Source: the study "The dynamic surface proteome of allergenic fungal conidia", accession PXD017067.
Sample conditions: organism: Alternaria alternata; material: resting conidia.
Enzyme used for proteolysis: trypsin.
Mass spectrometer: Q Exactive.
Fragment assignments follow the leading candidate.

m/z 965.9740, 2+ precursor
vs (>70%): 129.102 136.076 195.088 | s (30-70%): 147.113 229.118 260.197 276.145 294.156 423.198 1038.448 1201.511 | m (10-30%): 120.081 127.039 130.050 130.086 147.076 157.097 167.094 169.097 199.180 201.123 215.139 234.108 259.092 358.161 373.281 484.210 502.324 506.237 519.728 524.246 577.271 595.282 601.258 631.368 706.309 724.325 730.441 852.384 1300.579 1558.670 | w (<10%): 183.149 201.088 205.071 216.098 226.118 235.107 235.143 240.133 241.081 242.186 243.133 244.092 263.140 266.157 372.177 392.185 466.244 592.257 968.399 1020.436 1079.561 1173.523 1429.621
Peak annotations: 147.113 (y1); 260.197 (y2); 373.281 (y3); 502.324 (y4); 631.368 (y5); 730.441 (y6); 1079.561 (y9); 195.088 (b2); 294.156 (b3); 423.198 (b4); 524.246 (b5); 595.282 (b6); 724.325 (b7); 852.384 (b8); 484.210 (b9^2+); 1038.448 (b10); 519.728 (b10^2+); 1201.511 (b11); 601.258 (b11^2+); 1300.579 (b12); 1429.621 (b13); 1558.670 (b14); 129.102 (y1-H2O); 130.086 (y1-NH3); 242.186 (y2-H2O); 276.145 (b3-H2O); 506.237 (b5-H2O); 577.271 (b6-H2O); 706.309 (b7-H2O); 1020.436 (b10-H2O); 592.257 (b11-H2O^2+); 167.094 (a2); 1173.523 (a11); 157.097 (GV internal); 201.088 (AE internal); 201.123 (VE-CO internal); 215.139 (EI-CO internal); 216.098 (QD-CO internal); 229.118 (VE internal); 235.107 (AY internal); 235.143 (YV-CO internal); 241.081 (EE-H2O internal); 243.133 (EI internal); 244.092 (QD internal); 259.092 (EE internal); 263.140 (YV internal); 358.161 (VEE internal); 372.177 (EEI internal); 136.076 (imm Y)
Assignment: HGVETAEQDAYVEEIIK
Chance of being right: 99%
Other contenders: -
PTMs: none | Calculated mass: 1929.9320 Da | Precursor mass error: +0.8 ppm | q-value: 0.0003 | Order not fixed by the main ion series: H1-G2